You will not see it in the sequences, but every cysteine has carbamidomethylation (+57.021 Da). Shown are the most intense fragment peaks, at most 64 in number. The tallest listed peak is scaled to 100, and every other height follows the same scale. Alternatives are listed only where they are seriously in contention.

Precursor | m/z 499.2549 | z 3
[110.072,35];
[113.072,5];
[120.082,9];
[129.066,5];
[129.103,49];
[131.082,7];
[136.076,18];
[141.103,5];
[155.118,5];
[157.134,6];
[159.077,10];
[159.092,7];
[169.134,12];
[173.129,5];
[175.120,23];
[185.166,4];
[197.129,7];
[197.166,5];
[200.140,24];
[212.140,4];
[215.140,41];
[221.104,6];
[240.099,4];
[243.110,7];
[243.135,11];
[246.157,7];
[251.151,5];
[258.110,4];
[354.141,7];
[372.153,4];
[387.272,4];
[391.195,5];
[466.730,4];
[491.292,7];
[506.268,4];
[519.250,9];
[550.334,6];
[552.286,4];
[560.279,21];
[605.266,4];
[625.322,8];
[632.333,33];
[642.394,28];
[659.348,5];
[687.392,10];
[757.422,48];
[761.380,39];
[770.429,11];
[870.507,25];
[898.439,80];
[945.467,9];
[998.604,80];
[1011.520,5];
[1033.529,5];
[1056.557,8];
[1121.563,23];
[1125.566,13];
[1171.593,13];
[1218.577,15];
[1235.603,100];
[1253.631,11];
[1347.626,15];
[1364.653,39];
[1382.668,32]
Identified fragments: 391.195 (y3+) | 519.250 (y4+) | 632.333 (y5+) | 761.380 (y6+) | 898.439 (y7+) | 1011.520 (y8+) | 506.268 (y8++) | 1125.566 (y9+) | 1253.631 (y10+) | 1382.668 (y11+) | 243.135 (b2+) | 1235.603 (y10-H2O+) | 1364.653 (y11-H2O+) | 215.140 (a2+) | 240.099 (int. EQ-H2O) | 243.110 (int. QN) | 251.151 (int. IH) | 258.110 (int. EQ) | 354.141 (int. EQN-H2O) | 372.153 (int. EQN) | 110.072 (H immonium)
ID: LEQNIHELQTRD
Confidence: 0.99
PTMs: none; Calculated monoisotopic mass: 1494.7427 Da; Explained intensity: 46%; Source protein: Transcriptional regulator SlyA (slyA, A0A7H8UHM2); Order taken from the database: T10-D12

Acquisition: The sample comes from Enterobacter cloacae. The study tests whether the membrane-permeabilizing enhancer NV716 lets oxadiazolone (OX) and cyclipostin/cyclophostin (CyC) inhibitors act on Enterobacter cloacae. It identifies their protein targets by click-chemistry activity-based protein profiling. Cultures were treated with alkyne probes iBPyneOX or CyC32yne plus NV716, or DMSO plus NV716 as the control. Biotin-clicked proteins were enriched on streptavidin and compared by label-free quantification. The peptides result from digestion with trypsin. MS/MS acquired on Q Exactive Plus. The software merged each recognised isotope cluster into one peak at charge 1.